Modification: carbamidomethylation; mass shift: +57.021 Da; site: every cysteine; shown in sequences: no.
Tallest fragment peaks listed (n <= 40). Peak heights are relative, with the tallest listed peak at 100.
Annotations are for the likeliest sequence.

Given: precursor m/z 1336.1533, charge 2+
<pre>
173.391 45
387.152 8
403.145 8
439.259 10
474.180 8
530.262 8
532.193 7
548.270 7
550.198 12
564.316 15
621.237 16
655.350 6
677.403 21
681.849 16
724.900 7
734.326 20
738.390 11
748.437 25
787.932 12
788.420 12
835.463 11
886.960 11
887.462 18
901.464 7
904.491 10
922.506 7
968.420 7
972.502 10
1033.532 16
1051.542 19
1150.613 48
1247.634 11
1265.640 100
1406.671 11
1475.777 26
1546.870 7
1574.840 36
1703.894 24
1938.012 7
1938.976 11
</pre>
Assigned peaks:
- 1265.640: b12
- 1150.613: b11
- 1574.840: b15
- 1475.777: b14
- 748.437: b7
- 1703.894: b16
- 677.403: b6
- 734.326: y7
- 1051.542: b10
- 887.462: b17-H2O²⁺+i
- 621.237: y6
- 1033.532: b10-H2O
- 681.849: b13²⁺
- 564.316: b5
- 787.932: b15²⁺
- 550.198: y5
- 886.960: b17-H2O²⁺
- 738.390: b14²⁺
- 1247.634: b12-H2O
- 1406.671: y13
- 835.463: b8
- 439.259: internal PLVE
- 904.491: b9-H2O
- 387.152: internal AEAD
- 403.145: y4-H2O
- 968.420: y9
- 1938.012: b18
- 532.193: y5-H2O
- 922.506: b9
Call: ILAHELASSEVDPLVESFLAEADSE
How sure: secure, 99%
Runners-up: none
PTMs: none | Theoretical neutral mass: 2670.2912 Da | Mass error: +0.3 ppm | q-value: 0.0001 | Protein match: ATP synthase subunit b (atpF, A0A0D8FWR0) | Location: 148-172 | Organism: Ferrimicrobium acidiphilum

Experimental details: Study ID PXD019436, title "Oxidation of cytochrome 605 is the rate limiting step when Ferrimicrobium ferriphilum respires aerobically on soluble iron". The sample derives from Ferrimicrobium acidiphilum DSM 19497. Proteins were digested with trypsin. Instrument: Orbitrap Fusion (fragmentation by HCD).